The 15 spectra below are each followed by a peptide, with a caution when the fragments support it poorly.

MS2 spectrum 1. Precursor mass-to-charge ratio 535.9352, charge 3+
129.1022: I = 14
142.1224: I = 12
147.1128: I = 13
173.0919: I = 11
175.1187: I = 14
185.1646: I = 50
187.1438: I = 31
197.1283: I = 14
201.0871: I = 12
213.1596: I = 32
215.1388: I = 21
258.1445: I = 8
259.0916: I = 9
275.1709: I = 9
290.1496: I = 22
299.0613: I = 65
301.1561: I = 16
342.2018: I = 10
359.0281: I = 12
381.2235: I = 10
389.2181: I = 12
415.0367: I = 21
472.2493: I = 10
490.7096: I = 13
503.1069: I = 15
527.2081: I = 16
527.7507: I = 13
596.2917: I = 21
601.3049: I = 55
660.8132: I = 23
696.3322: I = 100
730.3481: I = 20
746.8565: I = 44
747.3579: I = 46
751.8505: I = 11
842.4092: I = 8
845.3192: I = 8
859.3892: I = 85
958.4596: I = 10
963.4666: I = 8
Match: LTAEVENAK[Methyl]C[Carbamidomethyl]QNSK [doubtful]
Identified fragments: 129.1022: y_1-H2O | 147.1128: y_1 | 187.1438: a_2 | 197.1283: b_2-H2O | 215.1388: b_2 | 596.2917: y_10^2 | 660.8132: y_11^2 | 696.3322: y_12^2 | 730.3481: b_13^2 | 746.8565: y_13^2 | 747.3579: y_13^2 isotope | 963.4666: y_8

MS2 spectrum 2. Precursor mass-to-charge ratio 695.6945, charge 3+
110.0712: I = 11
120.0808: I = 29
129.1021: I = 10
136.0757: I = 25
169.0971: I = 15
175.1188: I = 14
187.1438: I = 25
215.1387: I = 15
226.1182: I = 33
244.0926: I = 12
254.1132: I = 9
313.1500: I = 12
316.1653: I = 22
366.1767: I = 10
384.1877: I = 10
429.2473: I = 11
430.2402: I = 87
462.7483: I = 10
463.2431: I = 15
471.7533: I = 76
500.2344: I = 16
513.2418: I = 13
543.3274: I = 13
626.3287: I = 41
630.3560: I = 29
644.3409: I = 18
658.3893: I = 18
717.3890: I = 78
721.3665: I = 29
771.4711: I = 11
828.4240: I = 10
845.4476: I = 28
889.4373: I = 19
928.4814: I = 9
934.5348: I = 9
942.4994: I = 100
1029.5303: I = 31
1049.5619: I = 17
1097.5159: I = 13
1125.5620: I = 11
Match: GGTPAFLPSS[Formyl]LSPQSSLPASR [leaning]; alternatively GGTPAFLPS[Formyl]SLSPQSSLPASR [doubtful]
Localization is not certain.
Protein's organism: Homo sapiens
Identified fragments for the first candidate: 120.0808: imm(F) | 169.0971: internal PA | 175.1188: y_1 | 226.1182: internal PQ | 313.1500: b_4 | 316.1653: internal PAF | 366.1767: b_5-H2O | 384.1877: b_5 | 429.2473: internal PAFL | 430.2402: y_4 | 462.7483: y_9-H2O^2 | 463.2431: y_9-NH3^2 | 471.7533: y_9^2 | 500.2344: internal PSS[Formyl]LS | 513.2418: b_6-H2O | 543.3274: y_5 | 626.3287: b_7-H2O | 630.3560: y_6 | 644.3409: b_7 | 717.3890: y_7 | 721.3665: y_14^2 | 828.4240: b_9 | 845.4476: y_8 | 942.4994: y_9 | 1029.5303: y_10 | 1125.5620: b_12-H2O

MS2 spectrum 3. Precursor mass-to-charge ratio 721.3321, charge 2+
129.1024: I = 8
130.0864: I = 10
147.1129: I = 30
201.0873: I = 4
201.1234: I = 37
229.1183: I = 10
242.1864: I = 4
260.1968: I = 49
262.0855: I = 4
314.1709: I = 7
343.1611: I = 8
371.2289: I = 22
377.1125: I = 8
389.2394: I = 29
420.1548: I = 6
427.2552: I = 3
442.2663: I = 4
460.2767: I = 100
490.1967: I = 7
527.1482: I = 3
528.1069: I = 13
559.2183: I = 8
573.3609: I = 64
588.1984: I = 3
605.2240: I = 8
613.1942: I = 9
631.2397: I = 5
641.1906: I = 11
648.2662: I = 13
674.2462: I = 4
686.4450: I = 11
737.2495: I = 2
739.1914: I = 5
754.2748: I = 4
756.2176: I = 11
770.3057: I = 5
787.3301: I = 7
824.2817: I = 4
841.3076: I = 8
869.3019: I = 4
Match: DLNM[Oxidation]DC[Trioxidation]IIAEIK [fairly confident]
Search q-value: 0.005
Stretches of unproven order: D1-L2
Identified fragments: 129.1024: y_1-H2O | 130.0864: y_1-NH3 | 147.1129: y_1 | 201.0873: internal AE | 201.1234: a_2 | 229.1183: b_2 | 242.1864: y_2-H2O | 260.1968: y_2 | 262.0855: internal NM[Oxidation] | 314.1709: internal IAE | 343.1611: b_3 | 371.2289: y_3-H2O | 377.1125: internal NM[Oxidation]D | 389.2394: y_3 | 427.2552: internal IIAE | 442.2663: y_4-H2O | 460.2767: y_4 | 490.1967: b_4 | 527.1482: internal M[Oxidation]DC[Trioxidation]I | 528.1069: internal NM[Oxidation]DC[Trioxidation] | 573.3609: y_5 | 588.1984: b_5-NH3 | 605.2240: b_5 | 686.4450: y_6 | 739.1914: b_6-NH3 | 756.2176: b_6 | 841.3076: a_7 | 869.3019: b_7

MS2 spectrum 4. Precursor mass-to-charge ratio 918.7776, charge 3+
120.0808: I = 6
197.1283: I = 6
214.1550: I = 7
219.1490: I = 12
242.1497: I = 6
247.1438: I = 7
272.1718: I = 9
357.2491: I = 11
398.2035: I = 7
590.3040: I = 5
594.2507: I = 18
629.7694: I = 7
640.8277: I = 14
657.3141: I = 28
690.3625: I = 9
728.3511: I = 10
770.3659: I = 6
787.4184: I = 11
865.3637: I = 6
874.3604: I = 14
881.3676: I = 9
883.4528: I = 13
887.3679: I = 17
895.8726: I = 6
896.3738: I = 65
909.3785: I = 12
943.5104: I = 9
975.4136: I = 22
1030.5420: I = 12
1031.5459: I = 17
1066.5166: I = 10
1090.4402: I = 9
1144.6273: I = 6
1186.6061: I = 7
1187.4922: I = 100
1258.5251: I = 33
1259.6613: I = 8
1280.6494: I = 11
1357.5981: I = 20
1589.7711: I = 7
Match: QITSGPS[Formyl]AIGGSITVVAPDSC[Carbamidomethyl]APC[Carbamidomethyl]QPR [doubtful]; alternatively QITS[Formyl]GPSAIGGSITVVAPDSC[Carbamidomethyl]APC[Carbamidomethyl]QPR [doubtful]; alternatively QIT[Formyl]SGPSAIGGSITVVAPDSC[Carbamidomethyl]APC[Carbamidomethyl]QPR [doubtful]
Localization is not certain.
Identified fragments for the first candidate: 214.1550: a_2 | 242.1497: b_2 | 272.1718: y_2 | 594.2507: y_10^2 | 629.7694: y_11^2 | 657.3141: y_5 | 728.3511: y_6 | 770.3659: b_8 | 883.4528: b_9 | 975.4136: y_8 | 1066.5166: b_12-H2O | 1090.4402: y_9 | 1187.4922: y_10 | 1258.5251: y_11 | 1280.6494: b_14-H2O | 1357.5981: y_12

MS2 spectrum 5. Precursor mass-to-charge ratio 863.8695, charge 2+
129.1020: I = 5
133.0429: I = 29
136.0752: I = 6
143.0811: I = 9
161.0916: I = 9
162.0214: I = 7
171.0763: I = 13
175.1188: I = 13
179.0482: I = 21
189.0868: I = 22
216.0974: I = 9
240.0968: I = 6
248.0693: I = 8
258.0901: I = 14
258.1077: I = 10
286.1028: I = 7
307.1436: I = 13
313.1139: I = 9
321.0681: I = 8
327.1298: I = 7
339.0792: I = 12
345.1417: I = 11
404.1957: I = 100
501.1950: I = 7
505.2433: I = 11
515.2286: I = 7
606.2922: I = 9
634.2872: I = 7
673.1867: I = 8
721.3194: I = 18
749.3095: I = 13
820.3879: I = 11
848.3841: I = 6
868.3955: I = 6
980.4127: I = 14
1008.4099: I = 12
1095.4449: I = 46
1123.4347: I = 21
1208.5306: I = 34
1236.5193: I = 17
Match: STS[Formyl]SQLDC[Carbamidomethyl]VDTTPC[Carbamidomethyl]K [tentative]; alternatively STSS[Formyl]QLDC[Carbamidomethyl]VDTTPC[Carbamidomethyl]K [tentative]
Localization is not certain.
Identified fragments for the first candidate: 129.1020: y_1-H2O | 133.0429: imm(C(cam)) | 161.0916: a_2 | 171.0763: b_2-H2O | 189.0868: b_2 | 216.0974: internal SQ | 258.0901: internal PC[Carbamidomethyl] | 286.1028: b_3-H2O | 307.1436: y_2 | 404.1957: y_3 | 501.1950: b_5-H2O | 505.2433: y_4 | 606.2922: y_5 | 721.3194: y_6 | 820.3879: y_7 | 980.4127: y_8 | 1095.4449: y_9 | 1208.5306: y_10

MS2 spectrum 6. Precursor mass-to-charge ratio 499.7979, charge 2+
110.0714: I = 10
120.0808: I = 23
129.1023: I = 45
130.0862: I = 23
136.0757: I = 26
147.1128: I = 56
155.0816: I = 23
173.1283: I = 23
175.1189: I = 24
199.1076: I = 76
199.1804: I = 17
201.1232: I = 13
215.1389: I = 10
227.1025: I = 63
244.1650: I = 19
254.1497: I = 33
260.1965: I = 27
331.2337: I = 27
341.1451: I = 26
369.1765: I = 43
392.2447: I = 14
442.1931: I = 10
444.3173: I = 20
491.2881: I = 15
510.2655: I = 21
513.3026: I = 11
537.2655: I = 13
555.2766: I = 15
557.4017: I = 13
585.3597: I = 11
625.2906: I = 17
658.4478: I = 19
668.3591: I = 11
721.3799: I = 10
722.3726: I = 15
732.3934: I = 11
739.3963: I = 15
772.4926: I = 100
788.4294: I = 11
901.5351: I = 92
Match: PENTLLALK [confident]
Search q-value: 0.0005
Protein's organism: Homo sapiens
Stretches of unproven order: none
Identified fragments: 129.1023: y_1-H2O | 130.0862: y_1-NH3 | 147.1128: y_1 | 199.1076: a_2 | 215.1389: internal TL | 227.1025: b_2 | 260.1965: y_2 | 331.2337: y_3 | 341.1451: b_3 | 442.1931: b_4 | 444.3173: y_4 | 491.2881: parent-NH3^2 | 537.2655: b_5-H2O | 555.2766: b_5 | 557.4017: y_5 | 658.4478: y_6 | 668.3591: b_6 | 721.3799: b_7-H2O | 722.3726: b_7-NH3 | 739.3963: b_7 | 772.4926: y_7 | 901.5351: y_8

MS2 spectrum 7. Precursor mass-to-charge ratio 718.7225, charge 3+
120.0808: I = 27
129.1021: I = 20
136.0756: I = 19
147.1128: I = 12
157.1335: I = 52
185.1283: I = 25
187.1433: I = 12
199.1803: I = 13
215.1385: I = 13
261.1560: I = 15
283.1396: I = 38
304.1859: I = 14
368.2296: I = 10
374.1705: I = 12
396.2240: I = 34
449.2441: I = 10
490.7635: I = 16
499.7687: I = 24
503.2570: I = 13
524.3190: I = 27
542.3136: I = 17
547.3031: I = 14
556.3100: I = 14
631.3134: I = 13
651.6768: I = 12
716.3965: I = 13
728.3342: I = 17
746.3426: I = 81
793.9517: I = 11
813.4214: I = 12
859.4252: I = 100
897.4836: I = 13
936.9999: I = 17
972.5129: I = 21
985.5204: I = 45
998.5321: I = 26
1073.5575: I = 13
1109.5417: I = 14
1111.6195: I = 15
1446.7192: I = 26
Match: ALPGQLKPFETLLS[Formyl]QNQGGK [fairly confident]
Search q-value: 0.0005
Protein's organism: Homo sapiens
Stretches of unproven order: A1-L2, G4-K7, P8-E10, N16-Q17
Identified fragments: 120.0808: imm(F) | 129.1021: y_1-H2O | 147.1128: y_1 | 157.1335: a_2 | 185.1283: b_2 | 187.1433: internal TL-CO | 215.1385: internal TL | 261.1560: y_3 | 283.1396: internal PGQ | 374.1705: internal PFE | 396.2240: internal LPGQ | 503.2570: y_5 | 524.3190: internal PGQLK | 631.3134: y_6 | 728.3342: y_7-H2O | 746.3426: y_7 | 859.4252: y_8 | 936.9999: y_17^2 | 972.5129: y_9 | 985.5204: y_18^2 | 1073.5575: y_10 | 1446.7192: y_13

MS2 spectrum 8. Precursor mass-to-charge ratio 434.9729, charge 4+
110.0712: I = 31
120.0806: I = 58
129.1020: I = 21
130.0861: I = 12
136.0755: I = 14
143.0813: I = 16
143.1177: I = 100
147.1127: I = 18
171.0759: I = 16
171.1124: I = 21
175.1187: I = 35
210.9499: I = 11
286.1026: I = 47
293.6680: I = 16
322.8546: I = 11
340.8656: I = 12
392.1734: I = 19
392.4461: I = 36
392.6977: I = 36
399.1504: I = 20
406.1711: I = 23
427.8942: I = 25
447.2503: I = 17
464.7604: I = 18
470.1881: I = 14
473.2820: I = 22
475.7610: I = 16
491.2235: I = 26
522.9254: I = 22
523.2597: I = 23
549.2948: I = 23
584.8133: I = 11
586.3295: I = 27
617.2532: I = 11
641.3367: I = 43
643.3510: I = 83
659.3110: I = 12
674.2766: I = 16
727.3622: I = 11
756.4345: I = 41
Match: GIP[Oxidation]GDP[Oxidation]AFGHLGP[Oxidation]P[Oxidation]GKR [leaning]
Identified fragments: 110.0712: imm(H) | 120.0806: imm(F) | 143.0813: internal P[Oxidation]G-CO | 143.1177: a_2 | 171.0759: internal P[Oxidation]G | 171.1124: b_2 | 175.1187: y_1 | 286.1026: internal P[Oxidation]GD | 293.6680: y_5^2 | 392.4461: y_15^4 | 392.6977: y_15^4 isotope | 399.1504: internal P[Oxidation]GDP[Oxidation] | 427.8942: y_12^3 | 447.2503: y_8^2 | 470.1881: internal P[Oxidation]GDP[Oxidation]A | 473.2820: y_4 | 475.7610: y_9^2 | 491.2235: b_10^2 | 522.9254: y_15^3 | 523.2597: y_15^3 isotope | 549.2948: y_10^2 | 584.8133: y_11^2 | 586.3295: y_5 | 617.2532: internal P[Oxidation]GDP[Oxidation]AF | 641.3367: y_12^2 | 643.3510: y_6 | 727.3622: y_14^2 | 756.4345: y_7

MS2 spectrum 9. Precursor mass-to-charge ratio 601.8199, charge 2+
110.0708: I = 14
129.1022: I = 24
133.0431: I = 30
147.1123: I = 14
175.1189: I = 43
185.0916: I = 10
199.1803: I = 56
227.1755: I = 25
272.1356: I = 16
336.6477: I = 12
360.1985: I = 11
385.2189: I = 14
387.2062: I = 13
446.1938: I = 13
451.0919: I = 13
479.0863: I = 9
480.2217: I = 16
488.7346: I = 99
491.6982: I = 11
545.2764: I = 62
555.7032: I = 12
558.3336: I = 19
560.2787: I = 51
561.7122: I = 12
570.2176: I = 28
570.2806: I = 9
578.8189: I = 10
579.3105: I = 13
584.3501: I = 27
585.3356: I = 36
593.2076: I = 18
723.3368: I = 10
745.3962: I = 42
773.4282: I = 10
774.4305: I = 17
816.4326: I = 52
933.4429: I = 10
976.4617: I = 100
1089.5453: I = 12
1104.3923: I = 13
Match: ILC[Carbamidomethyl]AK[Carbamidomethyl]AENAR [leaning]
Identified fragments: 133.0431: imm(C(cam)) | 175.1189: y_1 | 199.1803: a_2 | 227.1755: b_2 | 360.1985: y_3 | 387.2062: b_3 | 480.2217: y_8-NH3^2 | 488.7346: y_8^2 | 545.2764: y_9^2 | 560.2787: y_5 | 745.3962: y_6 | 816.4326: y_7 | 976.4617: y_8 | 1089.5453: y_9

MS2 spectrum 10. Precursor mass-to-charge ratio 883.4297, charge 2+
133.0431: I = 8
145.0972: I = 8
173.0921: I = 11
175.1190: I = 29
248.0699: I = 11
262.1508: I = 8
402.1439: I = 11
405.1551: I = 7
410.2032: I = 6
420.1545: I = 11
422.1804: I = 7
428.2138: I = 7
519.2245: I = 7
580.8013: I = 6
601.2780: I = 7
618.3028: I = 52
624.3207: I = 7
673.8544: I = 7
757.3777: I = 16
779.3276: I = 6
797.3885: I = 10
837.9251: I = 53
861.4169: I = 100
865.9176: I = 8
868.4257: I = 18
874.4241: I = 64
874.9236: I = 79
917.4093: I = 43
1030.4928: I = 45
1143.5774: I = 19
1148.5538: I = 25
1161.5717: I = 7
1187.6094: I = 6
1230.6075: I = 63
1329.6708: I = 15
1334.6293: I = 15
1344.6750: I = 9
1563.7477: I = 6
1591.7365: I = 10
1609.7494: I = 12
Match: TASC[Carbamidomethyl]VSLLC[Carbamidomethyl]RPVC[Carbamidomethyl]SR [confident]
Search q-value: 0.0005
Protein's organism: Homo sapiens
Stretches of unproven order: T1-A2, S3-C4, L7-R10, P11-V12
Identified fragments: 133.0431: imm(C(cam)) | 145.0972: a_2 | 173.0921: b_2 | 175.1190: y_1 | 248.0699: internal SC[Carbamidomethyl] | 262.1508: y_2 | 402.1439: b_4-H2O | 405.1551: y_3-NH3 | 420.1545: b_4 | 422.1804: y_3 | 519.2245: b_5 | 580.8013: y_9^2 | 601.2780: y_5-NH3 | 618.3028: y_5 | 624.3207: y_10^2 | 673.8544: y_11^2 | 757.3777: y_6-NH3 | 797.3885: y_13^2 | 874.4241: parent-H2O^2 | 874.9236: parent-NH3^2 | 917.4093: y_7-NH3 | 1030.4928: y_8-NH3 | 1143.5774: y_9-NH3 | 1148.5538: b_10 | 1230.6075: y_10-NH3 | 1329.6708: y_11-NH3 | 1344.6750: b_12 | 1563.7477: a_14 | 1591.7365: b_14

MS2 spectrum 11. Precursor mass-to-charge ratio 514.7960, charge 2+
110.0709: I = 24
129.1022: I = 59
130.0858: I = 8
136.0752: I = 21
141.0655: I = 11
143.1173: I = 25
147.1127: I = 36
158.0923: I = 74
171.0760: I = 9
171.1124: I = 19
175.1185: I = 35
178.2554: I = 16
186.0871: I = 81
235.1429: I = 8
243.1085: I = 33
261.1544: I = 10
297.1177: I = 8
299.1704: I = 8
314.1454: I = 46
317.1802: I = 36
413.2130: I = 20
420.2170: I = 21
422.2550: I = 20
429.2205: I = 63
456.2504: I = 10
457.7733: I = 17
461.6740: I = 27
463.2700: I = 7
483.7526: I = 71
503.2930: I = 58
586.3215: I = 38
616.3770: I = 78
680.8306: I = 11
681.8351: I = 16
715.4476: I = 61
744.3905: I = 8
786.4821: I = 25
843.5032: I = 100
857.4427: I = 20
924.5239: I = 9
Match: NAGAVIGK[Carbamidomethyl]GGK [leaning]
Identified fragments: 129.1022: y_1-H2O | 130.0858: y_1-NH3 | 143.1173: internal AV-CO | 147.1127: y_1 | 158.0923: a_2 | 171.1124: internal AV | 186.0871: b_2 | 243.1085: b_3 | 261.1544: y_3 | 297.1177: b_4-NH3 | 299.1704: internal AGAV | 314.1454: b_4 | 413.2130: b_5 | 422.2550: y_9^2 | 457.7733: y_10^2 | 503.2930: y_5 | 616.3770: y_6 | 715.4476: y_7 | 786.4821: y_8 | 843.5032: y_9

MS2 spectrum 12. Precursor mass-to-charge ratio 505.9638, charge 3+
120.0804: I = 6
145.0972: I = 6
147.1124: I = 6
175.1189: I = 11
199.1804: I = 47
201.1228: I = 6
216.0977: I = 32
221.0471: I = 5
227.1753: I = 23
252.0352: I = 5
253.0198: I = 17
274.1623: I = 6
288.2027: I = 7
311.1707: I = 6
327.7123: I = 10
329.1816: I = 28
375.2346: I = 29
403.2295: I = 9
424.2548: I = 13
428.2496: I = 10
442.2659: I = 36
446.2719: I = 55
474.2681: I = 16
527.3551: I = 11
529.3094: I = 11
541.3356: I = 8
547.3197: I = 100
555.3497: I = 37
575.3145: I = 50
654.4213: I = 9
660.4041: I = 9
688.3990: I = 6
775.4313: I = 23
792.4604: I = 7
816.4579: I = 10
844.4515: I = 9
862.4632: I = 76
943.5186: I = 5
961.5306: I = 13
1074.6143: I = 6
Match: LISQIVSS[Formyl]ITASLR [leaning]; alternatively LISQIVSSIT[Formyl]ASLR [doubtful]
Localization is not certain.
Identified fragments for the first candidate: 175.1189: y_1 | 199.1804: a_2 | 201.1228: internal IS | 216.0977: internal SQ | 227.1753: b_2 | 274.1623: y_5^2 | 288.2027: y_2 | 311.1707: internal ISQ-H2O | 329.1816: internal ISQ | 375.2346: y_3 | 424.2548: b_4-H2O | 428.2496: internal SQIV | 442.2659: b_4 | 446.2719: y_4 | 527.3551: a_5 | 529.3094: y_5-H2O | 547.3197: y_5 | 555.3497: b_5 | 654.4213: b_6 | 660.4041: y_6 | 775.4313: y_7 | 844.4515: y_8-H2O | 862.4632: y_8 | 943.5186: y_9-H2O | 961.5306: y_9 | 1074.6143: y_10

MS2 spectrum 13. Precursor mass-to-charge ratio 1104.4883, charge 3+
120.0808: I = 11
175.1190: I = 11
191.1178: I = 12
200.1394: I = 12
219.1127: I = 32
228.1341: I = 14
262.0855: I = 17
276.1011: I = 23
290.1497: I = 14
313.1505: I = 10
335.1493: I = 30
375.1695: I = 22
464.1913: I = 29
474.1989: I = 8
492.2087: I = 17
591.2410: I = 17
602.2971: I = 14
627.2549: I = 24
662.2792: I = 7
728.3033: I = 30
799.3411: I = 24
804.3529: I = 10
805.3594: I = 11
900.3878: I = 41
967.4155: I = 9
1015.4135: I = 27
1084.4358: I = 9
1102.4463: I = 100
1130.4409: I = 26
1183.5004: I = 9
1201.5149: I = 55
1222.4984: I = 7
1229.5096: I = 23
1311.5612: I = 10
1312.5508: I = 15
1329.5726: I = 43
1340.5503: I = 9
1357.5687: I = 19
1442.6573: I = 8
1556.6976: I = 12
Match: unidentified

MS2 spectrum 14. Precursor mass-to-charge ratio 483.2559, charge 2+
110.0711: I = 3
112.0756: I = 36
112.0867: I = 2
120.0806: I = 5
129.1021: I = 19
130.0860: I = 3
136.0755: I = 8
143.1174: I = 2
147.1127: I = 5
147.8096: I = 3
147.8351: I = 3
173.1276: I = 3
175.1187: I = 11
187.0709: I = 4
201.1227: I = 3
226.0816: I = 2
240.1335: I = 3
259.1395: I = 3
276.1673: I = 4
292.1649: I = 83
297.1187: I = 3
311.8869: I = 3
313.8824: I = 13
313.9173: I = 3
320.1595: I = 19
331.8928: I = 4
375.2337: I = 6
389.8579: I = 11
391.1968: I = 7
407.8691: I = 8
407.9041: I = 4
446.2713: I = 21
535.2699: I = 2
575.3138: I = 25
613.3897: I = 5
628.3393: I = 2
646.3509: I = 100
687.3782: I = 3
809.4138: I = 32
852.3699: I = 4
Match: K[Formyl]YAEAVTR [fairly confident]
Protein's organism: Homo sapiens
Stretches of unproven order: none
Identified fragments: 112.0867: imm(R-NH3) | 129.1021: a_1 | 136.0755: imm(Y) | 173.1276: internal VT-CO | 175.1187: y_1 | 201.1227: internal VT | 259.1395: y_2-NH3 | 276.1673: y_2 | 292.1649: a_2 | 320.1595: b_2 | 375.2337: y_3 | 391.1968: b_3 | 446.2713: y_4 | 575.3138: y_5 | 628.3393: y_6-H2O | 646.3509: y_6 | 809.4138: y_7

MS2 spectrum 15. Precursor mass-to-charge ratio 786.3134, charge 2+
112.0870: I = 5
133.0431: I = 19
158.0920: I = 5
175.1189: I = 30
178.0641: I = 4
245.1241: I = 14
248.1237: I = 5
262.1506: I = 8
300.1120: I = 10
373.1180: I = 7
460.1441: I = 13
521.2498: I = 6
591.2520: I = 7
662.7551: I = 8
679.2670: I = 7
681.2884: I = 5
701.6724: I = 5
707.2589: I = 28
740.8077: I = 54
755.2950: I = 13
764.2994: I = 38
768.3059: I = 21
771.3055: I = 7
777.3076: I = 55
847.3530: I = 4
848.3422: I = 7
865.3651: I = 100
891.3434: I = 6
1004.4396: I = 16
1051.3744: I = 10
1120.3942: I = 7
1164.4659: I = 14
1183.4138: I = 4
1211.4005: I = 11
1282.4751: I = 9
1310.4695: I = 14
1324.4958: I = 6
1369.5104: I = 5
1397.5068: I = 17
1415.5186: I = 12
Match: [Formyl]-TTC[Carbamidomethyl]C[Carbamidomethyl]RPSC[Carbamidomethyl]C[Carbamidomethyl]VSR [leaning]; alternatively T[Formyl]TC[Carbamidomethyl]C[Carbamidomethyl]RPSC[Carbamidomethyl]C[Carbamidomethyl]VSR [doubtful]; alternatively TT[Formyl]C[Carbamidomethyl]C[Carbamidomethyl]RPSC[Carbamidomethyl]C[Carbamidomethyl]VSR [doubtful]
Localization is not certain.
Protein's organism: Homo sapiens
Identified fragments for the first candidate: 112.0870: imm(R-NH3) | 133.0431: imm(C(cam)) | 158.0920: y_1-NH3 | 175.1189: y_1 | 245.1241: y_2-NH3 | 262.1506: y_2 | 373.1180: b_3-H2O | 521.2498: y_4 | 591.2520: y_9^2 | 662.7551: y_10-NH3^2 | 679.2670: a_5 | 707.2589: b_5 | 768.3059: y_6 | 777.3076: parent-H2O^2 | 847.3530: y_7-H2O | 848.3422: y_7-NH3 | 865.3651: y_7 | 891.3434: b_7 | 1004.4396: y_8-NH3 | 1051.3744: b_8 | 1164.4659: y_9-NH3 | 1183.4138: a_9 | 1211.4005: b_9 | 1282.4751: a_10 | 1310.4695: b_10 | 1324.4958: y_10-NH3 | 1369.5104: a_11 | 1397.5068: b_11

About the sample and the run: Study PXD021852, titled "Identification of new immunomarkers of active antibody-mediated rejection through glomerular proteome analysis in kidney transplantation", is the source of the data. Sample source (organism): Homo sapiens. The protein sample was treated with trypsin for digestion. Spectra from Orbitrap Fusion Lumos.